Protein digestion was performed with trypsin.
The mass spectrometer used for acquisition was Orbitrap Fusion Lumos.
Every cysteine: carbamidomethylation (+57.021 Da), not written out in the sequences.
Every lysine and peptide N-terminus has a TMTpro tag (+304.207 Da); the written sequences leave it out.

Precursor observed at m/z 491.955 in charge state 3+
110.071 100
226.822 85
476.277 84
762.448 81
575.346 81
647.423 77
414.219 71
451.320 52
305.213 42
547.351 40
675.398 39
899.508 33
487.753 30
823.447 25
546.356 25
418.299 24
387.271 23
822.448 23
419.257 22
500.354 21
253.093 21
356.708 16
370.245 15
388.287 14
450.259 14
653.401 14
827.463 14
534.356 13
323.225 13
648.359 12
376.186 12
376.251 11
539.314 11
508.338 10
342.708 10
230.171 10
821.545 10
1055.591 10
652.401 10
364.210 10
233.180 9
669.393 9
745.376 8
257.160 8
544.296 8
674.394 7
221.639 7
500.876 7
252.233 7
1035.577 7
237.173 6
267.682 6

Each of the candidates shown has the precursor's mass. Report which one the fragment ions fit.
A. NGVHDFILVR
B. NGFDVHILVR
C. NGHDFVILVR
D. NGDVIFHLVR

It's A: NGVHDFILVR.

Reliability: confident
Peak assignments: immonium H at 110.07; b2 at 476.28; y6 at 762.45; b3 at 575.35; y5 at 647.42; b5(2+) at 414.22; intact tag at 305.21; a3 at 547.35; y7 at 899.51; b6(2+) at 487.75; y3 at 387.27; b1 at 419.26; y4 at 500.35; HD internal at 253.09; b4(2+) at 356.71; y3-NH3 at 370.25; y7(2+) at 450.26; DFI internal at 376.19; y9 at 1055.59; y2-NH3 at 257.16; b7(2+) at 544.30